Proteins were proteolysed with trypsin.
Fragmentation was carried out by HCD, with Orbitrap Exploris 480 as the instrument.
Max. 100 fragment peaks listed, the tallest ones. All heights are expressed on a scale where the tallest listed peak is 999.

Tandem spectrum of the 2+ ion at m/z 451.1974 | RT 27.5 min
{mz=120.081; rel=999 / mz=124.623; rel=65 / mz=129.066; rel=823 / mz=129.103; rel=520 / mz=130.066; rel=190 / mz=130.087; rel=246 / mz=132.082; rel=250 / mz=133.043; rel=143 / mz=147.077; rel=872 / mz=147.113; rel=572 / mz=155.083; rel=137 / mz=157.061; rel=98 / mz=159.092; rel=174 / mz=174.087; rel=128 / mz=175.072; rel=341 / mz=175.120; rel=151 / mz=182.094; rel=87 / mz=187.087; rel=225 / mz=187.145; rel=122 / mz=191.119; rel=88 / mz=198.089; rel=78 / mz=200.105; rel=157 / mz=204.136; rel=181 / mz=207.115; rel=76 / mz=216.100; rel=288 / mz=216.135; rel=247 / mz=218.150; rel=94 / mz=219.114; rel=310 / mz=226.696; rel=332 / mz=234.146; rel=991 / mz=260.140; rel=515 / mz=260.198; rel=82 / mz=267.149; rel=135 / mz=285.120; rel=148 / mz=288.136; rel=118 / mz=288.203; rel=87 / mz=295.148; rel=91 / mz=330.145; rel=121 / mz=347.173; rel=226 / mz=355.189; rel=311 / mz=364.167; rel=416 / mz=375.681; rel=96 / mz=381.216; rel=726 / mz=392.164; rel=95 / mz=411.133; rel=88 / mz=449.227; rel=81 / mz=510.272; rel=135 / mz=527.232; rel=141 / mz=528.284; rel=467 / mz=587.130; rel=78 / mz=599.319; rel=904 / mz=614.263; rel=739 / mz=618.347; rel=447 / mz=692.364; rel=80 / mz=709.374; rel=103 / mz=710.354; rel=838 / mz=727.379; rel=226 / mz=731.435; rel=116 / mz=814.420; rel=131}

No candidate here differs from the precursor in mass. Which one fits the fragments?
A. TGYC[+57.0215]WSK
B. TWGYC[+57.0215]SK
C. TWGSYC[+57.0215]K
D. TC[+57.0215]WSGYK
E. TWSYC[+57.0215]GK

It's E: TWSYC[+57.0215]GK. Matched fragment ions of the b and y series: 2 for A, 4 for B, 3 for C, 1 for D and 6 for E.

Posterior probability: 99%
Explained peaks: 129.103 y1-H2O | 130.087 y1-NH3 | 133.043 Imm-C(cam) | 147.113 y1 | 159.092 Imm-W | 204.136 y2 | 260.140 a2 | 288.136 b2 | 347.173 a3 | 364.167 y3 | 392.164 y6-NH3++ | 411.133 internal SYC[+57.0215] | 527.232 y4 | 614.263 y5